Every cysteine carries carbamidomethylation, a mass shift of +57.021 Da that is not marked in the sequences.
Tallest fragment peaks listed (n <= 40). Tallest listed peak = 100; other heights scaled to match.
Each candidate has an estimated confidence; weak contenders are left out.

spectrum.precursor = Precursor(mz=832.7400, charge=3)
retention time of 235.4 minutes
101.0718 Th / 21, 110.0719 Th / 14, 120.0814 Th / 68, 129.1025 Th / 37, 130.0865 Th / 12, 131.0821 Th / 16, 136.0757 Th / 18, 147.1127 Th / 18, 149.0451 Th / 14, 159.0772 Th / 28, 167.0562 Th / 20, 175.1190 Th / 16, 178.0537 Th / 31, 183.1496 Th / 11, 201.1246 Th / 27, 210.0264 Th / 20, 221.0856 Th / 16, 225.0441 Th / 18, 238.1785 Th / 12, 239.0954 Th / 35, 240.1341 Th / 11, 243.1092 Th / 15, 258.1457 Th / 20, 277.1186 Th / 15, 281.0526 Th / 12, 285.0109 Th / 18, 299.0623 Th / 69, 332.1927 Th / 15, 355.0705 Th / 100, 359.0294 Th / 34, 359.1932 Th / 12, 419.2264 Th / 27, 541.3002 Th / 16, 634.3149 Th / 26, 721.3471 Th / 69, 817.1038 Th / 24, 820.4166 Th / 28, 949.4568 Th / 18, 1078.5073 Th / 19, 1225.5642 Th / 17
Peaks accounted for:
721.3471	y8
120.0814	imm. F
129.1025	y1-H2O
159.0772	b2
820.4166	y9
201.1246	y2-NH3
419.2264	y5
634.3149	y7
101.0718	imm. Q
258.1457	b3
1078.5073	y11
147.1127	y1
949.4568	y10
1225.5642	y12
541.3002	b6-H2O
131.0821	a2
332.1927	y4
277.1186	internal-FE
130.0865	y1-NH3
359.1932	b4
240.1341	b3-H2O
ID: SAVTSLLDGLN[Deamidated]QAFEEVSSQSGGAK
ID confidence: 0.60
Alternative assignments: SAVTSLLDGLNQ[Deamidated]AFEEVSSQSGGAK, 0.35
Measured neutral mass: 2495.198 Da

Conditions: Species of origin: Homo sapiens. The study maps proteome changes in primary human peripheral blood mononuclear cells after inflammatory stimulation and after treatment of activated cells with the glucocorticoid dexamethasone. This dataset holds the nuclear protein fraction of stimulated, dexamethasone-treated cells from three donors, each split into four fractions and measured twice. Experimental condition: material: peripheral blood mononuclear cells; treatment: inflammatory stimulation plus dexamethasone; extract: nuclear proteins; method: Q Exactive LC-MS/MS. Digestion: trypsin. The technique used to fragment the peptides was HCD.